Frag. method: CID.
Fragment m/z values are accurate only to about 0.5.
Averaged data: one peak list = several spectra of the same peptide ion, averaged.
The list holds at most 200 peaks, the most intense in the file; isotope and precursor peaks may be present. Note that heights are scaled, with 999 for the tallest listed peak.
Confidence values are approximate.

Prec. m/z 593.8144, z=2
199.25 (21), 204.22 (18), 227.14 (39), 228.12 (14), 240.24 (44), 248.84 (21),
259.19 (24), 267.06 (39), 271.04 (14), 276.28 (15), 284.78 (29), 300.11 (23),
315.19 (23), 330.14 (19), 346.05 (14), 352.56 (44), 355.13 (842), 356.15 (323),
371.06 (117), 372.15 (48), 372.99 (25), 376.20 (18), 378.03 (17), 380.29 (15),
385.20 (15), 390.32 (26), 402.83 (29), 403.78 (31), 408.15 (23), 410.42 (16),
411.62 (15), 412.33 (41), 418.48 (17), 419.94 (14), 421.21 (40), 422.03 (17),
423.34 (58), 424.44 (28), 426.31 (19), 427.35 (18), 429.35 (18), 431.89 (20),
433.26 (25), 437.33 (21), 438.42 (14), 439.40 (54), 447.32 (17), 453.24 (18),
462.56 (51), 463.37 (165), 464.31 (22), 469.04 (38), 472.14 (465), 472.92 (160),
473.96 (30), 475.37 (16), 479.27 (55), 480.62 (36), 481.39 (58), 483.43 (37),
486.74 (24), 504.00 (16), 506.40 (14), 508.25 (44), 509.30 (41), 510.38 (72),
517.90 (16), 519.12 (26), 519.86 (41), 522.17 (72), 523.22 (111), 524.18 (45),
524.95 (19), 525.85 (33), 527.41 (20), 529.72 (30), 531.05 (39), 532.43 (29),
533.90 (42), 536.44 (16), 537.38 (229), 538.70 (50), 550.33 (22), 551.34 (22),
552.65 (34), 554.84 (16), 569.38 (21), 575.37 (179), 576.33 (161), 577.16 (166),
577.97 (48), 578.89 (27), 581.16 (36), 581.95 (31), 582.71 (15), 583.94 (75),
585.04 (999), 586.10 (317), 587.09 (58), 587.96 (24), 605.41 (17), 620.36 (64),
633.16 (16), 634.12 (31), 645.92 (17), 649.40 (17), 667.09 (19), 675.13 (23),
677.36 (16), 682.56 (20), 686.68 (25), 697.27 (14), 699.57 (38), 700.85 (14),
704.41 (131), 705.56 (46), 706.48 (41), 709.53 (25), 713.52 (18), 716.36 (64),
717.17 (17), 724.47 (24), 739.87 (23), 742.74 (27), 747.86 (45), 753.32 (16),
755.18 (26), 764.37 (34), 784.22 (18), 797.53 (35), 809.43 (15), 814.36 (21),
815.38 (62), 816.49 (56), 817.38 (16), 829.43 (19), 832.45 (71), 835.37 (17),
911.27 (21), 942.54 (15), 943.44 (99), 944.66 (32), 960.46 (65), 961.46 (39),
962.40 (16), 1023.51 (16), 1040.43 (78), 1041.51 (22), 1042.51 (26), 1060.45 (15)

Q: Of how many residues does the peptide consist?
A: The peptide has 10 residues.

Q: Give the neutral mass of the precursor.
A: Neutral mass: 1185.614 Da; formula: (m/z − 1.00728) × 2.

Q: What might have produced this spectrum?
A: LLQQHGSFEK (prob. 99%)

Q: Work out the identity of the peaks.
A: 423.34 [y(3)]; 510.38 [y(4)]; 704.41 [y(6)]; 832.45 [y(7)]; 960.46 [y(8)]; 537.38 [y(9)++]; 227.14 [b(2)]; 355.13 [b(3)]; 483.43 [b(4)]; 620.36 [b(5)]; 764.37 [b(7)]; 1040.43 [b(9)]; 814.36 [y(7)-H2O]; 943.44 [y(8)-NH3]; 199.25 [a(2)]; 585.04 [p-H2O++]; 705.56 [y(6) isotope]; 961.46 [y(8) isotope]; 1041.51 [b(9) isotope]

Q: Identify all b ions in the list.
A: b2, b3, b4, b5, b7 and b9.